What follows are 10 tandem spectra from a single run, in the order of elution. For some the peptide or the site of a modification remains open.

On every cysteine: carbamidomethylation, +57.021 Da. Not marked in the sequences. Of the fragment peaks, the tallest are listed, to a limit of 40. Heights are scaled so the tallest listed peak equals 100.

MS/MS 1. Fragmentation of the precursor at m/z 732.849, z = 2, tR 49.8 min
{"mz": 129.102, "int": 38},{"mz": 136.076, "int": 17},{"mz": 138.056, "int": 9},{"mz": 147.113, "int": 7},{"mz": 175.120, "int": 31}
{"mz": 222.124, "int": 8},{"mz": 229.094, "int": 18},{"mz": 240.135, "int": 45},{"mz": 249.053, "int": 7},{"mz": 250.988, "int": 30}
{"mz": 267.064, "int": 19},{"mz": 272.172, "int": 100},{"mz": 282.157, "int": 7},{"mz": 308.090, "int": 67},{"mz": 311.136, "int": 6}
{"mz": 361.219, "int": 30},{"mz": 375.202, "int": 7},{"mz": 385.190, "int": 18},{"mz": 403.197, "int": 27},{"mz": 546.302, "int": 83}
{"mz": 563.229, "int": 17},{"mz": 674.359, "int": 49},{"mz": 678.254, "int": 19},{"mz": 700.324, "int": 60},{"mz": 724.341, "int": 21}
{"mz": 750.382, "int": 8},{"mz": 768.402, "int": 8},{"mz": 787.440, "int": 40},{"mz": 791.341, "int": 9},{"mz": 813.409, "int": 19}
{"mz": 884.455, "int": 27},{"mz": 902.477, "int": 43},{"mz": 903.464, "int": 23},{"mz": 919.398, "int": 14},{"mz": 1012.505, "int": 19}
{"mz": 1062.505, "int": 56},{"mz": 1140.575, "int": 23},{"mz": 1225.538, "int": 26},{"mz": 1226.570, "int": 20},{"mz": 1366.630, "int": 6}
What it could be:
- [-17.0265]-QKYCDLQGQSVR, confident, 99%
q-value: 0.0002
Protein: Hemelipoglycoprotein, putative (IscW_ISCW021709, B7Q406)
Species: Ixodes scapularis
Labelled peaks: 175.120: y1, 361.219: y3, 546.302: y5, 674.359: y6, 787.440: y7, 902.477: y8, 1062.505: y9, 240.135: b2, 403.197: b3, 563.229: b4, 678.254: b5, 791.341: b6, 919.398: b7, 884.455: y8-18, 222.124: b2-18, 385.190: b3-18, 375.202: a3, 724.341: precursor-17^2, 136.076: Y immonium

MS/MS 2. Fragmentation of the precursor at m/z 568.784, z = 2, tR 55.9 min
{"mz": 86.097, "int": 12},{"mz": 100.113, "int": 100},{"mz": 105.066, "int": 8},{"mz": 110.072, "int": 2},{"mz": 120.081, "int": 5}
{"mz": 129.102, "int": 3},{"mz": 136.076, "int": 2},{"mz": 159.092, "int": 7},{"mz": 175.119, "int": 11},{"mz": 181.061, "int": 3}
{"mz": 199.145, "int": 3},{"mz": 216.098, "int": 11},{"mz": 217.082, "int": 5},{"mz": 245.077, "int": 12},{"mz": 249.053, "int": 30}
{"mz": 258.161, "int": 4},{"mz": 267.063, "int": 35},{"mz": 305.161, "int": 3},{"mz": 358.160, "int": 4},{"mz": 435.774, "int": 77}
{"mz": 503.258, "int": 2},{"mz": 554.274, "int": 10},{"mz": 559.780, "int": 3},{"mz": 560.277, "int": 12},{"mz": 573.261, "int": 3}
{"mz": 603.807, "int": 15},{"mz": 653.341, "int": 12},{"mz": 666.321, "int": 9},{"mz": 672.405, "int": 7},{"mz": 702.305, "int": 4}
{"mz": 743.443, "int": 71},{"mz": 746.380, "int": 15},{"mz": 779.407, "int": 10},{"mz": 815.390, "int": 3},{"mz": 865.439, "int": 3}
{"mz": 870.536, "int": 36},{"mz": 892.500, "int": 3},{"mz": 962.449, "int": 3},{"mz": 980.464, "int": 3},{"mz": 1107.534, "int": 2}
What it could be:
- DEILYQEAR, confident, 99%
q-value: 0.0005
Protein: Peroxinectin, putative (IscW_ISCW007552, B7PUM7)
Species: Ixodes scapularis
Labelled peaks: 175.119: y1, 503.258: y4, 666.321: y5, 779.407: y6, 245.077: b2, 358.160: b3, 962.449: b8, 217.082: a2, 559.780: precursor-18^2, 86.097: L/I immonium, 136.076: Y immonium
Probably mixed in: RDTAEELFR (2+), giving 573.261: b5, 702.305: b6, 815.390: b7, 865.439: y7, 980.464: y8

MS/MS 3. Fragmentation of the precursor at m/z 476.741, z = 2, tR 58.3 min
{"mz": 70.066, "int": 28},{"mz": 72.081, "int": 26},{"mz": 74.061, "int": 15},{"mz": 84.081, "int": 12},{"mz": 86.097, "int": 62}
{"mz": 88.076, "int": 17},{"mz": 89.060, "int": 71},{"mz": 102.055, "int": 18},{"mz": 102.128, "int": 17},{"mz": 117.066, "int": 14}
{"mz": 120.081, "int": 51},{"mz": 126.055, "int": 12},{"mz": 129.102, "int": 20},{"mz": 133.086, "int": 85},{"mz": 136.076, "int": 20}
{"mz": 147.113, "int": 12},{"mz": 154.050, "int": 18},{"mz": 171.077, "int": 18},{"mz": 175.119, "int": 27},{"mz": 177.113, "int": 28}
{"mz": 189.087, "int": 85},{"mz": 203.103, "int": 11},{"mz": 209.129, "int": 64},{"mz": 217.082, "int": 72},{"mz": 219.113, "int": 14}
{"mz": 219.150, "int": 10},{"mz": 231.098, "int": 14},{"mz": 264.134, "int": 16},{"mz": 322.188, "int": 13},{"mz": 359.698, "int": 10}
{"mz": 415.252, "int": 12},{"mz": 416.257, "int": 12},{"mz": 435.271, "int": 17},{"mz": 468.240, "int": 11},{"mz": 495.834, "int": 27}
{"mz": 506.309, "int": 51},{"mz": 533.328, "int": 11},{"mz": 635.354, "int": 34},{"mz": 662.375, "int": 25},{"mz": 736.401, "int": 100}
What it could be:
- SETEALFR, confident, 99%
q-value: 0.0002
Protein: TEP1-F (A0A4D5RH81)
Species: Ixodes scapularis
Labelled peaks: 175.119: y1, 322.188: y2, 435.271: y3, 506.309: y4, 635.354: y5, 736.401: y6, 217.082: b2, 359.698: y6-18^2, 189.087: a2, 203.103: ET-28 internal, 231.098: ET internal, 74.061: T immonium, 86.097: L/I immonium, 102.055: E immonium, 120.081: F immonium

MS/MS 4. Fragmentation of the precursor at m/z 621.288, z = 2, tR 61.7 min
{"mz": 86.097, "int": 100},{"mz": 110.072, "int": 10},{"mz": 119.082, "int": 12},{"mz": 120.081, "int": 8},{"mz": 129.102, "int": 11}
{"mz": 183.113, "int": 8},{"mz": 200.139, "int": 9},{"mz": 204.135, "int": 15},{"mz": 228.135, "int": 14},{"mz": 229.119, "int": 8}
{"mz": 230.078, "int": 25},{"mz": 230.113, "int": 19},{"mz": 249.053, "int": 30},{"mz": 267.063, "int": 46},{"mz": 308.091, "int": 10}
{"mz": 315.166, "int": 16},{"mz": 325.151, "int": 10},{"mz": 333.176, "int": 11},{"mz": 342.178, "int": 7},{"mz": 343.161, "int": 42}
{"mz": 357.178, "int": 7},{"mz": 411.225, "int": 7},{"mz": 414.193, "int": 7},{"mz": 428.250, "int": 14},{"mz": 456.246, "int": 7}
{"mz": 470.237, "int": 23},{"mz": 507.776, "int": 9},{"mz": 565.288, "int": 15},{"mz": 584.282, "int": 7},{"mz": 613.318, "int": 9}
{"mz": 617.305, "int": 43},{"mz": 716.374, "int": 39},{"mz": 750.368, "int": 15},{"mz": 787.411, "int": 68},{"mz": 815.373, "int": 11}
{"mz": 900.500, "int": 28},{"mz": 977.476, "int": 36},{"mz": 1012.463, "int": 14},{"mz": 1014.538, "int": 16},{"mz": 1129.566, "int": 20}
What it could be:
- TQFDPEFTEK, possible, 60%
Labelled peaks: 750.368: y6, 1012.463: y8, 230.113: b2, 129.102: y1-18, 120.081: F immonium
Probably mixed in: LNNLAVFHEGK (2+), giving 204.135: y2, 228.135: b2, 333.176: y3, 342.178: b3, 470.237: y4, 617.305: y5, 716.374: y6, 787.411: y7, 1014.538: y9

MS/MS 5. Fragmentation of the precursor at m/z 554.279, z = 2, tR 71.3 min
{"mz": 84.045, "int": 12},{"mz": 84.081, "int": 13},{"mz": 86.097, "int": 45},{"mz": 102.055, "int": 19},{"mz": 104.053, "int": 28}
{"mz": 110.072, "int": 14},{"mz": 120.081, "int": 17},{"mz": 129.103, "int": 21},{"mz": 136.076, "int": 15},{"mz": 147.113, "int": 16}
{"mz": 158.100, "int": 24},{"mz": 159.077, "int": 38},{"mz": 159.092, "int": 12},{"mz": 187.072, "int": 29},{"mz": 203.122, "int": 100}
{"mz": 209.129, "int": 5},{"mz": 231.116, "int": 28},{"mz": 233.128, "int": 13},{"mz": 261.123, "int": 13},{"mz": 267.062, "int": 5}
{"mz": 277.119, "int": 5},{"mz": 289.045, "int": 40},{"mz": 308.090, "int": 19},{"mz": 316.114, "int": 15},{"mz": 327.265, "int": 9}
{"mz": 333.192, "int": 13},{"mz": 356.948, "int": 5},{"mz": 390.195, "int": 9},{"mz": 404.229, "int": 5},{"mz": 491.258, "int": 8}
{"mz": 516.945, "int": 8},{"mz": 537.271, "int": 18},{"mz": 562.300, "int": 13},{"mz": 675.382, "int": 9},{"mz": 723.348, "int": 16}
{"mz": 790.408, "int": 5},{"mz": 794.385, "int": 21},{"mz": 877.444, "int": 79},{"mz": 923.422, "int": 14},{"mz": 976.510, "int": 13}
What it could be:
- MVSDIASAWK, confident, 99%
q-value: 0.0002
Labelled peaks: 147.113: y1, 333.192: y2, 404.229: y3, 491.258: y4, 562.300: y5, 675.382: y6, 790.408: y7, 877.444: y8, 976.510: y9, 231.116: b2, 129.103: y1-18, 203.122: a2, 159.077: AS internal, 84.081: K-17 immonium, 86.097: L/I immonium, 104.053: M immonium, 159.092: W immonium

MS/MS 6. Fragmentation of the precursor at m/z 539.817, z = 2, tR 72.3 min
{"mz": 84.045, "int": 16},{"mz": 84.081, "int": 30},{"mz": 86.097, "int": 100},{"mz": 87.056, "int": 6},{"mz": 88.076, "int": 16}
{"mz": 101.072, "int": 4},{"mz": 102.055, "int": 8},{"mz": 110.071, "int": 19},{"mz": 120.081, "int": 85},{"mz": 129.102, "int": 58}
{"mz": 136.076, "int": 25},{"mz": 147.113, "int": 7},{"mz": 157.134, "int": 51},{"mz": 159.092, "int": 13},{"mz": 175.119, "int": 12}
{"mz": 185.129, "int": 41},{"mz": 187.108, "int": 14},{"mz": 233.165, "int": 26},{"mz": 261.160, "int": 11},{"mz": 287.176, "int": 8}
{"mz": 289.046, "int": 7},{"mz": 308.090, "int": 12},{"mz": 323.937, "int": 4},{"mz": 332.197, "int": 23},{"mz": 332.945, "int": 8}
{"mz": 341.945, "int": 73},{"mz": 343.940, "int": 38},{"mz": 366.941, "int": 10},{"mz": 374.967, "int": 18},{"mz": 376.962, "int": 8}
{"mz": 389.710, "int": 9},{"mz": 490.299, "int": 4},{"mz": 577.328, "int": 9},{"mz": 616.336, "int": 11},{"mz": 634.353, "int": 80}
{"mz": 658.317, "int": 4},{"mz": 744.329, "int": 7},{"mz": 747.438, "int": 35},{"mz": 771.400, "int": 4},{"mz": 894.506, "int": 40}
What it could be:
- AIFLGSTTIR, confident, 99%
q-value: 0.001
Protein: Secreted protein, putative (IscW_ISCW002198, B7P7H2)
Species: Ixodes scapularis
Labelled peaks: 175.119: y1, 490.299: y4, 577.328: y5, 634.353: y6, 747.438: y7, 894.506: y8, 185.129: b2, 332.197: b3, 616.336: y6-18, 157.134: a2, 233.165: IF-28 internal, 261.160: IF internal, 86.097: L/I immonium, 120.081: F immonium

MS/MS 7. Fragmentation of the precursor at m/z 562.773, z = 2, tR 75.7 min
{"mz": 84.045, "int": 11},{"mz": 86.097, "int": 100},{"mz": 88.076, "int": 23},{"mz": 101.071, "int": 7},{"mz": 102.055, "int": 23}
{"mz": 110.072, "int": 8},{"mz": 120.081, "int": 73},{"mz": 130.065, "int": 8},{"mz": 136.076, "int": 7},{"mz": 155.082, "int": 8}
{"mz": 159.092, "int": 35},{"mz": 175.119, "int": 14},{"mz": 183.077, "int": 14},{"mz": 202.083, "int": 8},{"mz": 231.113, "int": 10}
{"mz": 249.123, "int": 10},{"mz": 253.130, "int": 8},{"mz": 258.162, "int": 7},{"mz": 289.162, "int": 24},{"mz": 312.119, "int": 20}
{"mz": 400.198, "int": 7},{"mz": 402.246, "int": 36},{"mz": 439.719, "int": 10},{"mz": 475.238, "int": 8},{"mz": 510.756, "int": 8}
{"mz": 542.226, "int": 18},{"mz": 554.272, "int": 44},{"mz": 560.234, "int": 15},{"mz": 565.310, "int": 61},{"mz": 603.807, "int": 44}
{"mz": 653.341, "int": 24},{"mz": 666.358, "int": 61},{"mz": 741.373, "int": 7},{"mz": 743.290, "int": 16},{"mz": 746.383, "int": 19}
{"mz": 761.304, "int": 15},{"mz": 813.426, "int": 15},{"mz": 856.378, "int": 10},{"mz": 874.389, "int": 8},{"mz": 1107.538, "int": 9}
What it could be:
- [-17.0265]-QAEFTYINR, confident, 99%
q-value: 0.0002
Protein: Hemelipoglycoprotein, putative (IscW_ISCW021709, B7Q406)
Species: Ixodes scapularis
Labelled peaks: 175.119: y1, 289.162: y2, 402.246: y3, 565.310: y4, 666.358: y5, 813.426: y6, 183.077: b2, 312.119: b3, 560.234: b5, 542.226: b5-18, 84.045: a1, 155.082: a2, 231.113: FT-18 internal, 249.123: FT internal, 86.097: L/I immonium, 101.071: Q immonium, 102.055: E immonium, 120.081: F immonium, 136.076: Y immonium

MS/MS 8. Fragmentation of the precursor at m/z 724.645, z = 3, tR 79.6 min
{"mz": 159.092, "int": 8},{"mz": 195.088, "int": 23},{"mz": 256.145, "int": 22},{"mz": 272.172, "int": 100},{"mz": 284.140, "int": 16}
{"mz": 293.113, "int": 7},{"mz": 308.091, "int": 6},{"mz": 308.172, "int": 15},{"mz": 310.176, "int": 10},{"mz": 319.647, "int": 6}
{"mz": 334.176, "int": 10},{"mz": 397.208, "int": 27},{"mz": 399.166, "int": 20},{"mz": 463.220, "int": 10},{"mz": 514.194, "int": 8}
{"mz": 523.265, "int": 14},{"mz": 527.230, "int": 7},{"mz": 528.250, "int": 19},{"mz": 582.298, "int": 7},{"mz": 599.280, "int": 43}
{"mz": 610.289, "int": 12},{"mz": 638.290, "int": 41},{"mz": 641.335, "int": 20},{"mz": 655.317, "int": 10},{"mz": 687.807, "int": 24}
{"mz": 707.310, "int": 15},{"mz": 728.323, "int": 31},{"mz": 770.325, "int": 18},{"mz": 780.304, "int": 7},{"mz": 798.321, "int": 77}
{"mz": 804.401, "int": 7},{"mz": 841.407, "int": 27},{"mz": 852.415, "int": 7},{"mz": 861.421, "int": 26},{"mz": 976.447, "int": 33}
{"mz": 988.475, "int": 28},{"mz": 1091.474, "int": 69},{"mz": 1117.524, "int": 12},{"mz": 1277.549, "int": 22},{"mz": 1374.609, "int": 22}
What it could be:
- GHIGSADCPWDDGYLMSYK, confident, 99%
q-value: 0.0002
Labelled peaks: 310.176: y2, 397.208: y3, 528.250: y4, 641.335: y5, 804.401: y6, 861.421: y7, 976.447: y8, 1091.474: y9, 1277.549: y10, 1374.609: y11, 687.807: y11^2, 195.088: b2, 308.172: b3, 523.265: b6, 638.290: b7, 319.647: b7^2, 798.321: b8, 780.304: b8-18, 770.325: a8, 256.145: PW-28 internal, 284.140: PW internal, 334.176: GYL internal, 399.166: PWD internal, 514.194: PWDD internal, 159.092: W immonium

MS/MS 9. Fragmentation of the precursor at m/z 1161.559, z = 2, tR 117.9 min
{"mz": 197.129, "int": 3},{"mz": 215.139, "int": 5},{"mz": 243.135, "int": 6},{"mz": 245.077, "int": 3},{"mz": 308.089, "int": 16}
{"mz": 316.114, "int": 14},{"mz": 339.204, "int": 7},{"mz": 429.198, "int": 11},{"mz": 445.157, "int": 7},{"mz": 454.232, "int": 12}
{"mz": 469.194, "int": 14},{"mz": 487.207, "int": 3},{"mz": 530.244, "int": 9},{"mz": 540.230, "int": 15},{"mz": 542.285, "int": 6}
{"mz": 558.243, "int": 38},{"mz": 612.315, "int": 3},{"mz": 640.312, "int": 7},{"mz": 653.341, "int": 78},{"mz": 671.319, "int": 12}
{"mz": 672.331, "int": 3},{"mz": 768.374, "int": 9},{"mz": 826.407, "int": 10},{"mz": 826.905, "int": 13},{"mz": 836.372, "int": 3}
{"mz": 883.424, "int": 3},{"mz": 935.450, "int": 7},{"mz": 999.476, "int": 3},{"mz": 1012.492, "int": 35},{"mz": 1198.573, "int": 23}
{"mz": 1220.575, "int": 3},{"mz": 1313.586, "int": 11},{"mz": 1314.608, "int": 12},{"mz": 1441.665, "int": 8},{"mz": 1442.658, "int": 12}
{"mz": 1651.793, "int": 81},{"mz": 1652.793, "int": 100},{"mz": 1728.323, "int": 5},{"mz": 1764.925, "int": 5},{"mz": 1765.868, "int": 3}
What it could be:
- EIEDALPIQDWPFDPFYAR, confident, 99%
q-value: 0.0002
Protein: Hemelipoglycoprotein, putative (IscW_ISCW012423, B7QGE2)
Species: Ixodes scapularis
Labelled peaks: 653.341: y5, 1012.492: y8, 1198.573: y9, 1313.586: y10, 1441.665: y11, 1651.793: y13, 826.407: y13^2, 243.135: b2, 487.207: b4, 558.243: b5, 671.319: b6, 768.374: b7, 469.194: b4-18, 540.230: b5-18, 215.139: a2, 530.244: a5, 245.077: ED internal, 316.114: EDA internal, 339.204: PIQ internal, 429.198: IEDA internal, 454.232: PIQD internal, 640.312: PIQDW internal, 826.905: y13^2 M+1, 1442.658: y11 M+1, 1652.793: y13 M+1

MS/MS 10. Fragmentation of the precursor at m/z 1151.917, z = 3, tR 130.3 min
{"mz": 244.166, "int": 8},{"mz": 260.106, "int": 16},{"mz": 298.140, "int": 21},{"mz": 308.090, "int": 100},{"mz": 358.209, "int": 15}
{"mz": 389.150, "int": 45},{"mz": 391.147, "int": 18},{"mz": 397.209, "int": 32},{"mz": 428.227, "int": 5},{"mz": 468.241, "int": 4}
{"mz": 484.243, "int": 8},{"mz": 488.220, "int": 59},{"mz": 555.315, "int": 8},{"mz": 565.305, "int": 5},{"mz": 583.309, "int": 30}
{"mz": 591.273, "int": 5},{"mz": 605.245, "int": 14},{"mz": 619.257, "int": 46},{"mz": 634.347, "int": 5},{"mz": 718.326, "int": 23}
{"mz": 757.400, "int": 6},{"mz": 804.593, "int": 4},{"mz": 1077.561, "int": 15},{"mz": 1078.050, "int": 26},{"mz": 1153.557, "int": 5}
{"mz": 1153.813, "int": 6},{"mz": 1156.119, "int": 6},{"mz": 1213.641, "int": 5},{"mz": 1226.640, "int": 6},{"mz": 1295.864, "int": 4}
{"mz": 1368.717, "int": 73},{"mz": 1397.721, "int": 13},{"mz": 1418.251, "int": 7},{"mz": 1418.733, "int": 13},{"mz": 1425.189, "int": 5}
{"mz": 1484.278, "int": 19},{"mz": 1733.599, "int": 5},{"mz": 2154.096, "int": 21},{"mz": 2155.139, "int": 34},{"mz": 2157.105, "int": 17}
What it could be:
- DICVMVPSELGVPVFYHILQVEYMYINPK, probable, 90%
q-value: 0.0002
Protein: Heme lipoprotein, putative (IscW_ISCW021710, B7Q407)
Species: Ixodes scapularis
Labelled peaks: 244.166: y2, 358.209: y3, 634.347: y5, 1397.721: y11, 2154.096: y17, 1077.561: y17^2, 1368.717: y23^2, 1418.251: y24^2, 389.150: b3, 488.220: b4, 619.257: b5, 718.326: b6, 260.106: CV internal, 391.147: CVM internal, 484.243: PSELG internal, 583.309: PSELGV internal, 757.400: PVFYHI internal

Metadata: The study identifies saliva proteins secreted by Ixodes scapularis nymph ticks, uninfected or infected with Borrelia burgdorferi, to find candidates linked to Lyme disease transmission. Saliva was collected non-invasively from unfed nymphs, from nymphs fed on rabbits every 12 h through 72 h, and from replete-fed nymphs. Each time point was analysed by LC-MS/MS in triplicate. Experimental condition: organism: Ixodes scapularis; material: saliva. Proteolytic enzyme: trypsin. Instrument for these spectra: Q Exactive.